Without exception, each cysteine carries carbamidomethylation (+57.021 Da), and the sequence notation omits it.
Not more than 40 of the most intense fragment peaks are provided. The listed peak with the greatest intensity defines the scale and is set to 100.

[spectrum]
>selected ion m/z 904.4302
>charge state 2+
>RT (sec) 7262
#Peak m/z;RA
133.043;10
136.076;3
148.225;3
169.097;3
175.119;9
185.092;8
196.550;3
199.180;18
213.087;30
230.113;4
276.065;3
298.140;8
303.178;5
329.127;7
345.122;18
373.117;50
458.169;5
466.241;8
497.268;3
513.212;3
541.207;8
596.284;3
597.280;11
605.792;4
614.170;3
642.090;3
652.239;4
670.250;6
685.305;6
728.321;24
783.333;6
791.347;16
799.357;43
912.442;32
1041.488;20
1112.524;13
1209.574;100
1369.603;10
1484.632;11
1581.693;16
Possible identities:
- LIPDCPAELAMMYQR - firm, 99%
Theoretical neutral mass: 1806.8467 Da
Precursor mass error: -0.5 ppm
Observed mass: 1806.846 Da
Residues the ladder does not order: none
Ion assignments: 1209.57 [y10], 373.12 [int. PDC], 799.36 [y6], 912.44 [y7], 213.09 [int. PD], 728.32 [y5], 1041.49 [y8], 199.18 [a2], 1581.69 [y13], 791.35 [y13 2+], 1112.52 [y9], 597.28 [y4], 1484.63 [y12], 133.04 [immonium C(cam)], 1369.60 [y11], 175.12 [y1], 466.24 [y3], 185.09 [int. PD-CO], 541.21 [int. PDCPA], 298.14 [int. PAE], 329.13 [int. CPA], 685.31 [y11 2+], 670.25 [int. PDCPAE], 303.18 [y2], 458.17 [int. CPAE], 276.07 [int. DC], 136.08 [immonium Y], 596.28 [y10-H2O 2+], 169.10 [int. PA]

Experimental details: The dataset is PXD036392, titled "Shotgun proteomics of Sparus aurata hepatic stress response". Sample organism: Sparus aurata. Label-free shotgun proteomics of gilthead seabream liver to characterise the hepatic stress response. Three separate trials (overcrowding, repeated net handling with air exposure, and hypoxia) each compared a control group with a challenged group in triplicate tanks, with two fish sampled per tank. The sample: material: liver; trial: net handling; time: 45 days. Digestion: trypsin. Spectra were acquired on Q Exactive.